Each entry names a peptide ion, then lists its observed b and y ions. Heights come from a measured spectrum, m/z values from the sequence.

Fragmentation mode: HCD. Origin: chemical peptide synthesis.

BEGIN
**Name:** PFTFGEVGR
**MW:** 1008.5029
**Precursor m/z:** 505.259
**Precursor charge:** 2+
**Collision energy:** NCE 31
#Mass  Relative intensity %  ion
175.119  4  y1
232.140  2  y2
245.128  28  b2
331.209  8  y3
346.176  13  b3
456.732  1  y8(2+)
460.251  3  y4
493.245  1  b4
517.273  27  y5
664.341  36  y6
765.389  100  y7
912.457  41  y8
END

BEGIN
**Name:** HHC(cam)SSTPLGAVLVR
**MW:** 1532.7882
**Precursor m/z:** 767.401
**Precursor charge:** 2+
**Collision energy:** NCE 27
#Mass  Relative intensity %  ion
175.119  6  y1
275.125  62  b2
435.156  6  b3
524.735  1  b10(2+)
630.342  2  y12(2+)
698.872  100  y13(2+)
710.267  3  b6
824.535  18  y8
920.404  4  b8
925.583  5  y9
1012.615  7  y10
1099.647  22  y11
1259.678  77  y12
1396.737  2  y13
END

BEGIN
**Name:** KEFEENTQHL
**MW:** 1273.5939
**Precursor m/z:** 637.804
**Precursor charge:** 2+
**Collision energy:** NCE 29
#Mass  Relative intensity %  ion
258.145  14  b2
269.161  82  y2
397.219  9  y3
405.213  11  b3
439.698  6  b7(2+)
498.267  9  y4
534.256  11  b4
572.257  72  b9(2+)
612.310  18  y5
663.298  8  b5
741.353  28  y6
777.341  6  b6
870.395  28  y7
878.389  13  b7
1006.448  71  b8
1017.464  100  y8
1143.506  4  b9
1146.506  60  y9
END

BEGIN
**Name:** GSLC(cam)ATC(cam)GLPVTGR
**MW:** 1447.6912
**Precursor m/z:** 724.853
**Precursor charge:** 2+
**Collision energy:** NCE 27
#Mass  Relative intensity %  ion
145.061  1  b2
175.119  6  y1
232.140  8  y2
258.145  7  b3
333.188  17  y3
418.175  3  b4
489.213  4  b5
529.309  100  y5
596.284  15  y11(2+)
642.393  6  y6
652.826  6  y12(2+)
696.342  4  y13(2+)
699.415  38  y7
750.291  4  b7
859.445  47  y8
920.396  8  b9
960.493  51  y9
1031.530  43  y10
1116.518  5  b11
1191.561  17  y11
END

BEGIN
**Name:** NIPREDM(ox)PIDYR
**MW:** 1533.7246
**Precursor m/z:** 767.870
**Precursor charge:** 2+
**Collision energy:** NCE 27
#Mass  Relative intensity %  ion
175.119  5  y1
228.134  2  b2
338.182  100  y2
654.306  4  y10(2+)
725.358  18  b6
810.381  9  y6
1197.557  44  b10
1360.620  3  b11
END

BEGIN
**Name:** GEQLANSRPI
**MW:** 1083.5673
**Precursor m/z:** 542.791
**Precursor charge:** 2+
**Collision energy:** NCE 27
#Mass  Relative intensity %  ion
132.102  1  y1
187.071  30  b2
229.155  26  y2
315.130  74  b3
329.188  1  y6(2+)
385.256  8  y3
428.214  17  b4
449.759  9  y8(2+)
472.288  28  y4
499.251  10  b5
514.280  3  y9(2+)
586.331  58  y5
613.294  1  b6
657.368  100  y6
700.326  1  b7
770.452  58  y7
856.427  20  b8
898.510  15  y8
END

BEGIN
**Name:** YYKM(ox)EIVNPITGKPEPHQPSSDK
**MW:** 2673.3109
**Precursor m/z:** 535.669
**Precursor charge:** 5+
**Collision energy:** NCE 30
#Mass  Relative intensity %  ion
147.113  12  y1
267.132  3  y5(2+)
327.134  8  b2
349.172  6  y3
366.157  13  b5(2+)
399.691  8  y7(2+)
422.699  10  b6(2+)
436.204  5  y4
448.217  48  y8(2+)
455.229  4  b3
469.900  9  y13(3+)
472.233  4  b7(2+)
507.595  7  y14(3+)
529.255  13  b8(2+)
533.257  56  y5
539.946  100  y15(3+)
561.265  43  y10(2+)
577.781  4  b9(2+)
577.960  30  y16(3+)
625.312  12  y11(2+)
626.322  4  b16(3+)
634.323  5  b10(2+)
653.823  14  y12(2+)
661.315  9  y6
704.347  76  y13(2+)
760.889  13  y14(2+)
809.415  30  y15(2+)
844.391  23  b6
895.427  17  y8
943.459  5  b7
1057.502  7  b8
1121.522  16  y10
END

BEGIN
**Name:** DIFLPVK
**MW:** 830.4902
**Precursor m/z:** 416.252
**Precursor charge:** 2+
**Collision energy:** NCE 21
#Mass  Relative intensity %  ion
147.113  3  y1
229.118  25  b2
302.197  2  y5(2+)
343.234  21  y3
358.739  3  y6(2+)
376.187  5  b3
456.318  12  y4
603.386  100  y5
END

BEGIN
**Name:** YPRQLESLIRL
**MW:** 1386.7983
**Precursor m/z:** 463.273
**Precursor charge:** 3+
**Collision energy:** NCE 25
#Mass  Relative intensity %  ion
132.102  1  y1
201.147  1  y3(2+)
257.689  2  y4(2+)
261.123  1  b2
273.145  6  b4(2+)
288.203  6  y2
301.205  3  y5(2+)
329.687  8  b5(2+)
365.727  1  y6(2+)
394.208  32  b6(2+)
401.287  29  y3
417.224  1  b3
422.269  1  y7(2+)
437.725  6  b7(2+)
494.267  1  b8(2+)
514.371  14  y4
545.283  10  b4
564.348  14  y9(2+)
601.403  66  y5
612.875  100  y10(2+)
628.859  1  b10(2+)
658.367  10  b5
730.446  14  y6
787.410  6  b6
843.530  1  y7
874.442  3  b7
987.526  1  b8
END

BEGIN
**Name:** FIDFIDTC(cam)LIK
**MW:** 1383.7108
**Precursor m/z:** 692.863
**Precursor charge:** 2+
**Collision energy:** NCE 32
#Mass  Relative intensity %  ion
147.113  19  y1
260.197  15  y2
261.160  48  b2
373.281  13  y3
376.187  84  b3
523.255  8  b4
533.312  13  y4
634.359  29  y5
749.386  53  y6
751.366  2  b6
862.470  39  y7
1009.539  25  y8
1124.566  100  y9
1237.650  7  y10
END